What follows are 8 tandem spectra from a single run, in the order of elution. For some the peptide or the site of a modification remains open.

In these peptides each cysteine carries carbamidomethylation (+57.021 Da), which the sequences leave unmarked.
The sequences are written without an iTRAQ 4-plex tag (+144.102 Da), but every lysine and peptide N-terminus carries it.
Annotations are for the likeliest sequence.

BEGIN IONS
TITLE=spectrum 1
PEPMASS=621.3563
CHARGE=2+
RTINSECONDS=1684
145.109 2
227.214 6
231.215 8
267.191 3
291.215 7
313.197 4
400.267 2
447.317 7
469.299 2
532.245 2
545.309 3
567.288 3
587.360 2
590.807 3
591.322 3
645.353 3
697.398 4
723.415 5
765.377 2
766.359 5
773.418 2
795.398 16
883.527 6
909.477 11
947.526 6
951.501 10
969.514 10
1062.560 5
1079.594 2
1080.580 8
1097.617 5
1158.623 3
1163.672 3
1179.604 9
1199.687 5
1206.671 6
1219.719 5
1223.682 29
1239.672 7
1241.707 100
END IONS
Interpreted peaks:
y1 291.215
y2 447.317
b4 545.309
b6 795.398
b7 951.501
precursor 1241.707
intact tag 145.109
Candidate: ASIEIDRK plus a sodium ion in place of a proton (+21.982 Da), site not determined, probability 40%

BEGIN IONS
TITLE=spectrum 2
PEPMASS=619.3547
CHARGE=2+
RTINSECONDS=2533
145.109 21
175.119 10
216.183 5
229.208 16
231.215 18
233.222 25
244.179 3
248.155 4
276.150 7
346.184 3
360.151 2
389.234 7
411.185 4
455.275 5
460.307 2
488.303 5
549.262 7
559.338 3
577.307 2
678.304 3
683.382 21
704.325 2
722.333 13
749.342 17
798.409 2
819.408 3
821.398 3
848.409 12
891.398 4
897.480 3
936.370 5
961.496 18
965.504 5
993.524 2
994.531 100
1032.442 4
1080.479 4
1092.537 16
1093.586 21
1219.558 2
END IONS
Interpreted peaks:
y5 683.382
y6 798.409
y7 897.480
y8 994.531
b1 244.179
a1 216.183
intact tag 145.109
Candidate: VPVDVEAAK + a sodium ion in place of a proton (+21.982 Da) (site open), probability 90%

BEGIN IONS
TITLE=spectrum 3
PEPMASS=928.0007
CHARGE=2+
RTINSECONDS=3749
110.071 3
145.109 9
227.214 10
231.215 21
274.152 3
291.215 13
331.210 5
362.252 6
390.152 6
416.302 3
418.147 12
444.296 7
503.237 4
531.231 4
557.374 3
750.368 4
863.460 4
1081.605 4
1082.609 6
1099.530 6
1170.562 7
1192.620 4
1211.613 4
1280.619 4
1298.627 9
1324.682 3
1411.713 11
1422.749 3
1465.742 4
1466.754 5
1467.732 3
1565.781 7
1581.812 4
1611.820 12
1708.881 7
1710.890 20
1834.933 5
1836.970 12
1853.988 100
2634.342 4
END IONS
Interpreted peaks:
y1 291.215
y9 1099.530
y10 1170.562
y11 1298.627
y12 1411.713
y14 1611.820
b2 331.210
b3 444.296
b4 557.374
y11-H2O 1280.619
a3 416.302
intact tag 145.109
Candidate: VSIIQAGGANEMLNK + a sodium ion in place of a proton (+21.982 Da) (site open), probability 90%

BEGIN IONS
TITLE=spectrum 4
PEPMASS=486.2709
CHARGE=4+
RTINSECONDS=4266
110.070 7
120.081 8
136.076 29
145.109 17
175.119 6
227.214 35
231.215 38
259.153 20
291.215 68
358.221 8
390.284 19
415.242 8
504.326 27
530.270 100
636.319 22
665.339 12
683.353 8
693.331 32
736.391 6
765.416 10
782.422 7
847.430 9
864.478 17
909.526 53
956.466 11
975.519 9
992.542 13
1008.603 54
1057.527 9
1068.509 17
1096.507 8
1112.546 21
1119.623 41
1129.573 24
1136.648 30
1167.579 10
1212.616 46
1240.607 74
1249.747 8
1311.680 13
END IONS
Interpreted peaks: none
Candidate: none found

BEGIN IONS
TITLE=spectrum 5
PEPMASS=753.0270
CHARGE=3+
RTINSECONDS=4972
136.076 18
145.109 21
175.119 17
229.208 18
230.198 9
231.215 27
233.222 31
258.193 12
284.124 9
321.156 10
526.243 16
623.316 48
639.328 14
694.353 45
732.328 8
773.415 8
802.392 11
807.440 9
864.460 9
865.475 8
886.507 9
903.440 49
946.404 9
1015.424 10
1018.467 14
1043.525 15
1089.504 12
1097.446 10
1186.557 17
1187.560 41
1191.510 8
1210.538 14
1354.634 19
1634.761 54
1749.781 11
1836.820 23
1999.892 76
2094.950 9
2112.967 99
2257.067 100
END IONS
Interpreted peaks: none
Candidate: no reliable match

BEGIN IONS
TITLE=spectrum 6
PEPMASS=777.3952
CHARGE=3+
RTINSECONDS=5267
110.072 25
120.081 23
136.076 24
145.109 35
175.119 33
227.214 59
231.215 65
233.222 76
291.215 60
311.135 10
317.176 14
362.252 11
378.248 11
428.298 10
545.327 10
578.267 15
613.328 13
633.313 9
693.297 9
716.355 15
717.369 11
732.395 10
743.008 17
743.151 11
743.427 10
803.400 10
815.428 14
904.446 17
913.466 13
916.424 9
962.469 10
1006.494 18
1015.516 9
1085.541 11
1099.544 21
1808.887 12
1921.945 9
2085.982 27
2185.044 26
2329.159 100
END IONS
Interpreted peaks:
y1 291.215
y2 362.252
y15^2 904.446
b8 1085.541
immonium H 110.072
immonium F 120.081
immonium Y 136.076
intact tag 145.109
Candidate: QHIGLYDNWAAVSAEFAK and a sodium ion in place of a proton (+21.982 Da), position not fixed by the fragments, probability 35%

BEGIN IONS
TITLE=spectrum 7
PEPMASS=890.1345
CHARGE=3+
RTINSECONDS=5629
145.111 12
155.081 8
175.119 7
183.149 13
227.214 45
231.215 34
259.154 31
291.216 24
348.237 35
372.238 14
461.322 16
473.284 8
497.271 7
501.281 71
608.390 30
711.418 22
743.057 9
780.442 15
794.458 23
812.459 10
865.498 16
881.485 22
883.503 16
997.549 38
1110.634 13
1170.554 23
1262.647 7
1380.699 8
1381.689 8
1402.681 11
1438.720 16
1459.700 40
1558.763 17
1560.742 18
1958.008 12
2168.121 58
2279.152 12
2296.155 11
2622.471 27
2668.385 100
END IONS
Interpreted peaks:
y1 291.216
y2 348.237
y3 461.322
y4 608.390
y6 780.442
y7 881.485
y11 1402.681
y12 1459.700
y13 1558.763
y19 2168.121
b1 259.154
b2 372.238
b3 501.281
b5 711.418
b6 812.459
b7 883.503
b8 997.549
b9 1110.634
y20-H2O 2279.152
b6-H2O 794.458
b7-H2O 865.498
a3 473.284
precursor 2668.385
int GP 155.081
int PLTAN 497.271
intact tag 145.111
Candidate: NIEPLTANIVGPICETGDFLGK plus a sodium ion in place of a proton (+21.982 Da), site not determined, probability 90%

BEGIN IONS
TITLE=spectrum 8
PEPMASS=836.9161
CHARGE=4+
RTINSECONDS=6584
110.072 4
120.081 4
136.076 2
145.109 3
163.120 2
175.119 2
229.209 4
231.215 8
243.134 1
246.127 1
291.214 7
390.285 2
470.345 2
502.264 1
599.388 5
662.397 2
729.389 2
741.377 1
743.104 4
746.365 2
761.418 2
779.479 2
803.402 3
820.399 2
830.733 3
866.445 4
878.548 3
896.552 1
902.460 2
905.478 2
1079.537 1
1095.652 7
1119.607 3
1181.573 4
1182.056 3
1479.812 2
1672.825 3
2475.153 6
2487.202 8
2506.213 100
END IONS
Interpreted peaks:
y1 291.214
y4 761.418
b3 502.264
b6 729.389
b7 866.445
b13-H2O^2 741.377
immonium H 110.072
immonium F 120.081
immonium Y 136.076
intact tag 145.109
Candidate: DLELGGHIASFQSAATMYEVGFNHFWK at M+1, probability 55%

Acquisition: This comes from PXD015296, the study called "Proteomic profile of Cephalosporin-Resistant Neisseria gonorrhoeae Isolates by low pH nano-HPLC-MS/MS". The origin of the sample is Neisseria gonorrhoeae. enzyme=trypsin. These spectra were measured on Q Exactive.